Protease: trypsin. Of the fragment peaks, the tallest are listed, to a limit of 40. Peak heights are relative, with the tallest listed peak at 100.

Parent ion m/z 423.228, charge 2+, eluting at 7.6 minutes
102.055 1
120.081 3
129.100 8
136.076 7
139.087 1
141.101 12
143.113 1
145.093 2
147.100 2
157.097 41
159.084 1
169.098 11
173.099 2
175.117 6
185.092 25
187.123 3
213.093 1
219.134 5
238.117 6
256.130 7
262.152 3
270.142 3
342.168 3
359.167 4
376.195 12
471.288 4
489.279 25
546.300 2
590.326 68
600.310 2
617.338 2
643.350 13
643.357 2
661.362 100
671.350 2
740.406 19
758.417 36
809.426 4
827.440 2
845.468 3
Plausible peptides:
  SPAQLSSR [95%]
Theoretical neutral mass: 844.4403 Da
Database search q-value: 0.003
Precursor neutral mass: 844.441 Da
Ions assigned:
mz,ion
141.101,PA-CO internal
157.097,a2
169.098,PA internal
175.117,y1
185.092,b2
238.117,b3-H2O
256.130,b3
262.152,y2
590.326,y5
643.350,y6-H2O
661.362,y6
740.406,y7-H2O
758.417,y7